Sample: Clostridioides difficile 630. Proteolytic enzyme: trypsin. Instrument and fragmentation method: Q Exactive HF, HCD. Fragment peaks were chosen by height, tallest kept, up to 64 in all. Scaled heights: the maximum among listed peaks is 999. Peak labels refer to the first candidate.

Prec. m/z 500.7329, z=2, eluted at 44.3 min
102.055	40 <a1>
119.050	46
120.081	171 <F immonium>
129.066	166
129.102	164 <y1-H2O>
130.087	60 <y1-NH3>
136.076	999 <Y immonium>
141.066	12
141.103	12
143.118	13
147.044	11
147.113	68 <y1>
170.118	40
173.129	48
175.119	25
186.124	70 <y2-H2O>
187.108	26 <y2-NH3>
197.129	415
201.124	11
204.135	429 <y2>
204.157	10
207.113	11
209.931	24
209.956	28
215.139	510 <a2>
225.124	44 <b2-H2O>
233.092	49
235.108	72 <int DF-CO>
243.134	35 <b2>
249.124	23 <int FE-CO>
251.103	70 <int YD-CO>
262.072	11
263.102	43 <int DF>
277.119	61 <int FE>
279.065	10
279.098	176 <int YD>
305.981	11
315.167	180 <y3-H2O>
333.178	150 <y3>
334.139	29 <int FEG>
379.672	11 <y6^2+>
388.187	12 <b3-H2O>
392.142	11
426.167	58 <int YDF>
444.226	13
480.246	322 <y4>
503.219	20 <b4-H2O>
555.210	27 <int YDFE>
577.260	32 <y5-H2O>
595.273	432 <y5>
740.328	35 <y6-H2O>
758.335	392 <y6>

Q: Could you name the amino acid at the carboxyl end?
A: Lysine, i.e. K.

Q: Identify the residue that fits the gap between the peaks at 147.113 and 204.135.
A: Measured gap 57.022 versus residue mass 57.021: a match to glycine (G).

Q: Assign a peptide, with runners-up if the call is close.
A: EIYDFEGK
Estimated probability: 0.99

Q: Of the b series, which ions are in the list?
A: b2.